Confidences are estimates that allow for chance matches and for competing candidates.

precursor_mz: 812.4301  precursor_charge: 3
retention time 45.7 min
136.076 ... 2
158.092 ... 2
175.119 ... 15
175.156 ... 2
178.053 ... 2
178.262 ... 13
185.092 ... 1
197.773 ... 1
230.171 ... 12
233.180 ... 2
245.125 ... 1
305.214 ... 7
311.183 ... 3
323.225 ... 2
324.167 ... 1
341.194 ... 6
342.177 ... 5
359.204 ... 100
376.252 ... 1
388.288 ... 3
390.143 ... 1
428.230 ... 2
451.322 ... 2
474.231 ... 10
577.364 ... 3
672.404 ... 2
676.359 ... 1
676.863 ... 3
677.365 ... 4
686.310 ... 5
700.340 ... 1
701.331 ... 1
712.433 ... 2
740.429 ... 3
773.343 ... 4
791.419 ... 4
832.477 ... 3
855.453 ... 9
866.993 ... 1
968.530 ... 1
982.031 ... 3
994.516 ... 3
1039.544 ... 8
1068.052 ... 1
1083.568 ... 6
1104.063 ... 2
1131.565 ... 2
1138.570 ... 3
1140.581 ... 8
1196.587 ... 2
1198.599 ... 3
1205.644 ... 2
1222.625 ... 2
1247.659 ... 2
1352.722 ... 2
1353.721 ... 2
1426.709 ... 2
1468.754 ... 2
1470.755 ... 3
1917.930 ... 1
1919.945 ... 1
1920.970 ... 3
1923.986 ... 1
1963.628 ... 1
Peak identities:
- 359.204: y(3)
- 175.119: y(1)
- 474.231: y(4)
- 855.453: b(5)
- 305.214: whole tag
- 1083.568: b(7)
- 341.194: y(3)-H2O
- 686.310: y(6)
- 342.177: y(3)-NH3
- 677.365: y(9)++ isotope
- 773.343: y(7)
- 577.364: b(3)
- 740.429: b(4)
- 676.863: y(9)++
- 136.076: imm. Y
- 1353.721: y(9) isotope
- 158.092: y(1)-NH3
- 428.230: b(5)++
- 1352.722: y(9)
- 712.433: a(4)
- 1205.644: y(8)
- 245.125: y(2)-NH3
- 185.092: SP internal
- 968.530: b(6)
Sequences that fit: {"SGK[TMTpro]YDLDFK[TMTpro]SPDDPSR": 0.99}
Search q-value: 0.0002 | Protein's organism: Mus musculus | Precursor neutral mass: 2434.268 Da | Residues the ladder does not order: S1-K3, P11-D12, P14-S15

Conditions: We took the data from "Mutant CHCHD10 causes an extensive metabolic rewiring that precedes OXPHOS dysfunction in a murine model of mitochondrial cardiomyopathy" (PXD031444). Taxonomy: Mus musculus. Sample details: material: heart. The protease used was trypsin. Acquisition: HCD on Orbitrap Fusion Lumos.